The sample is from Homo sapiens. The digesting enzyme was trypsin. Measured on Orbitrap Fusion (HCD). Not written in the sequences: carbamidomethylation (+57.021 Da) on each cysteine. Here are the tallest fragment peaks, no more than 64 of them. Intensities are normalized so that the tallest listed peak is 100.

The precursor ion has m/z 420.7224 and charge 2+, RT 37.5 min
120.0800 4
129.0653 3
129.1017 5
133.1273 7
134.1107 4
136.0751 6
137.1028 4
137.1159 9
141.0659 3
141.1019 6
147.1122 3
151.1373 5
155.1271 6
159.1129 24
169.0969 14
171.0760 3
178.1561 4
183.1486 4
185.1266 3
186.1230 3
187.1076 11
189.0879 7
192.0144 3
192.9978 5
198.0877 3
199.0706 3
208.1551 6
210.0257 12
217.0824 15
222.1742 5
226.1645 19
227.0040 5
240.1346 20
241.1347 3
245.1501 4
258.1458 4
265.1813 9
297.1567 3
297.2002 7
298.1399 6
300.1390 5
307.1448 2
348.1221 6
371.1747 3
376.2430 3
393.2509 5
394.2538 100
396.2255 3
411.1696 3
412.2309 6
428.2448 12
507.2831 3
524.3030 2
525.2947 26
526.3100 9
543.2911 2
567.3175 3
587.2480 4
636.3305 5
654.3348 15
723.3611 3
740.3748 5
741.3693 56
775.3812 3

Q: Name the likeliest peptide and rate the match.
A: VSEMPAAK[Label:13C(6)15N(2)] (very strong, 99%)

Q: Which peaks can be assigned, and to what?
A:
- 137.1159: y1-H2O
- 155.1271: y1
- 159.1129: a2
- 169.0969: b2-H2O
- 187.1076: b2
- 189.0879: int SE-CO
- 199.0706: int SE-H2O
- 208.1551: y2-H2O
- 217.0824: int SE
- 226.1645: y2
- 240.1346: int PAA
- 297.2002: y3
- 298.1399: b3-H2O
- 300.1390: int MPA
- 348.1221: int SEM
- 371.1747: int MPAA
- 376.2430: y4-H2O
- 394.2538: y4
- 525.2947: y5
- 636.3305: y6-H2O
- 654.3348: y6
- 723.3611: y7-H2O
- 741.3693: y7

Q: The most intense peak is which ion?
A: m/z 394.2538 is labelled y4, which refers to the last 4 residues (PAAK), charge 1+.

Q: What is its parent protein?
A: General transcription factor IIF subunit 1 (GTF2F1, P35269), residues 414 to 421.

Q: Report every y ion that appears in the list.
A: y1, y2, y3, y4, y5, y6 and y7.

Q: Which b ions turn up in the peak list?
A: b2.